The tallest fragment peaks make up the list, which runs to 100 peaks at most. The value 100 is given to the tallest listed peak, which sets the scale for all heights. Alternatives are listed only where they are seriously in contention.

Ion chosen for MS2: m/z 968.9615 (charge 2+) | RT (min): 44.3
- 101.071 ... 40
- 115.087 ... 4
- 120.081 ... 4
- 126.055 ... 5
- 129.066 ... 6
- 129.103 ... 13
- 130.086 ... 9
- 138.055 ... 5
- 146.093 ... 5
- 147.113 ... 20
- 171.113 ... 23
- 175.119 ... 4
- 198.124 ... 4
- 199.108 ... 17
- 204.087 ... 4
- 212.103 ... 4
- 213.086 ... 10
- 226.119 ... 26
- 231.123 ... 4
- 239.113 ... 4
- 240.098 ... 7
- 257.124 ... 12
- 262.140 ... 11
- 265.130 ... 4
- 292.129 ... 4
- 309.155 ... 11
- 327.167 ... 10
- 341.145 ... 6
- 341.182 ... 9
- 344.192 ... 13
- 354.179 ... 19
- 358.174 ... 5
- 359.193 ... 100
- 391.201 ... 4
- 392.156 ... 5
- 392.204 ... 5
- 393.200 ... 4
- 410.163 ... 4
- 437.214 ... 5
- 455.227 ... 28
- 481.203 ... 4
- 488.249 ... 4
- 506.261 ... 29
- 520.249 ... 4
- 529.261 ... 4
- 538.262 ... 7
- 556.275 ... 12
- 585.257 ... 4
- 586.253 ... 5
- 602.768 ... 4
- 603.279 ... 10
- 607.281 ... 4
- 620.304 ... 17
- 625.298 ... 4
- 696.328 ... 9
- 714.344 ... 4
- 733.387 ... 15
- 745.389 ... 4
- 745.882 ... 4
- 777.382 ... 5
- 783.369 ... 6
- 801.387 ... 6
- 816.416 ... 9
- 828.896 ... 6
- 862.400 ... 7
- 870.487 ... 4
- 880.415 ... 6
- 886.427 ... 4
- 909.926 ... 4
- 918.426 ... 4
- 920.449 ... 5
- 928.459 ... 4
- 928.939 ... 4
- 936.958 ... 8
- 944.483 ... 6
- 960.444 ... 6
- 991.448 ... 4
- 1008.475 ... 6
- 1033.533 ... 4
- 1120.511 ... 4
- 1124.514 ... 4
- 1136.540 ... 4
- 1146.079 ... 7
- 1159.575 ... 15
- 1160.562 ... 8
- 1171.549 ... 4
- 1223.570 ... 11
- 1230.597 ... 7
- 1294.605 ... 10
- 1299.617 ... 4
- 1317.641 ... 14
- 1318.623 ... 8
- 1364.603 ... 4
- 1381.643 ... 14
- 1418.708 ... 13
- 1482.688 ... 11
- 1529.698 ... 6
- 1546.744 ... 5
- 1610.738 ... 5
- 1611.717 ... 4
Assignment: TPQQTSASQQM[Oxidation]LNFPDK, almost certain
PTMs: oxidation on M11; Molecular formula: C81H129N23O30S; Backbone bonds with an ion: 16 of 16; From protein: SWI/SNF complex subunit SMARCC2 (SMARCC2, Q8TAQ2); Location: 548-564
Ion assignments: {"y3": 359.193, "Imm-Q": 101.071, "y4": 506.261, "b4": 455.227, "PQ internal": 226.119, "a2": 171.113, "y1": 147.113, "PQQ internal": 354.179, "y5": 620.304, "b2": 199.108, "y10-CH4SO": 1159.575, "y6": 733.387, "y12": 1381.643, "y12-CH4SO": 1317.641, "y1-H2O": 129.103, "QQ internal": 257.124, "b5": 556.275, "y10": 1223.570, "b3-H2O": 309.155, "y13": 1482.688, "y2": 262.140, "PD internal": 213.086, "b3": 327.167, "y5-NH3": 603.279, "y11": 1294.605, "y3-H2O": 341.182, "y1-NH3": 130.086, "b7-H2O": 696.328, "precursor-CH4SO++": 936.958, "b5-H2O": 538.262, "precursor-NH3++": 960.444, "y8-CH4SO": 944.483, "y7": 880.415, "y8": 1008.475, "b8-H2O": 783.369, "b4-H2O": 437.214, "QQT internal": 358.174, "y14": 1610.738, "y14-CH4SO": 1546.744, "y8-NH3": 991.448, "b12-H2O": 1299.617, "y16++": 918.426, "y12-NH3": 1364.603, "b7": 714.344, "y9": 1136.540, "PQ-CO internal": 198.124, "b6-H2O": 625.298, "y4-H2O": 488.249, "Imm-F": 120.081, "y16-NH3++": 909.926}

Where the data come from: Taxon: Homo sapiens. Experimental condition: strain: VCaP; material: prostate cancer cell line. The peptides come from proteins digested with trypsin. Tandem mass spectra were obtained on Q Exactive Plus by means of HCD fragmentation.